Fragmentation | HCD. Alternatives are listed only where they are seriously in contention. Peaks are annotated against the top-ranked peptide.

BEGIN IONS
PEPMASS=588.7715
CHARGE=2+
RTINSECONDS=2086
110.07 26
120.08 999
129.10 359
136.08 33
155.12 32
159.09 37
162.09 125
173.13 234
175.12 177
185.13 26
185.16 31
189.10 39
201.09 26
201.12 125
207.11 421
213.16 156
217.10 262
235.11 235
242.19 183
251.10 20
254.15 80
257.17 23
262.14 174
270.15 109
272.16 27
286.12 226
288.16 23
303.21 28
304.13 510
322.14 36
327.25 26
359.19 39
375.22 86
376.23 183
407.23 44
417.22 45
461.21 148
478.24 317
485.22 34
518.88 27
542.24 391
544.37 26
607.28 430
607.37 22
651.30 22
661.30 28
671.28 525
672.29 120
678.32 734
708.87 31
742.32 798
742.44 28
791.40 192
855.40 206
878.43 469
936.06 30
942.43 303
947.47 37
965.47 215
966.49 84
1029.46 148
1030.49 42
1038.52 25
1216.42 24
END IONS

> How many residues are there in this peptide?
Its length is 10 residues.

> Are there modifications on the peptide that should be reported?
Yes. To be listed: oxidation on M9.

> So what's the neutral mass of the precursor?
The calculation (m/z − 1.00728) × 2 returns 1175.528 Da.

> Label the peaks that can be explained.
120.08 (imm(F)), 136.08 (imm(Y)), 173.13 (int SL-28), 175.12 (y1), 185.13 (int LA), 201.09 (int AE), 201.12 (int SL), 207.11 (a2), 217.10 (b2-18), 235.11 (b2), 254.15 (int SLA-18), 270.15 (int SSL-18), 272.16 (int SLA), 288.16 (int SSL), 304.13 (b3-18), 322.14 (b3), 359.19 (int SSLA), 417.22 (b4-18), 478.24 (y4-64), 485.22 (y3), 542.24 (y4), 607.28 (y5-64), 671.28 (y5), 678.32 (y6-64), 742.32 (y6), 791.40 (y7-64), 878.43 (y8-64), 942.43 (y8), 965.47 (y9-64), 1029.46 (y9)

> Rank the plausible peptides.
  FSSLAEGYM[Oxidation]R - 0.99

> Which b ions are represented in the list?
b2 and b3.

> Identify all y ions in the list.
y1, y3, y4, y5, y6, y8 and y9.

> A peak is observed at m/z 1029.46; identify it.
The ion y9 accounts for m/z 1029.46: the last 9 residues (SSLAEGYMR), charge 1+.

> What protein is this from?
Protein FAM221A (FAM221A, A4D161), residues 197 to 206.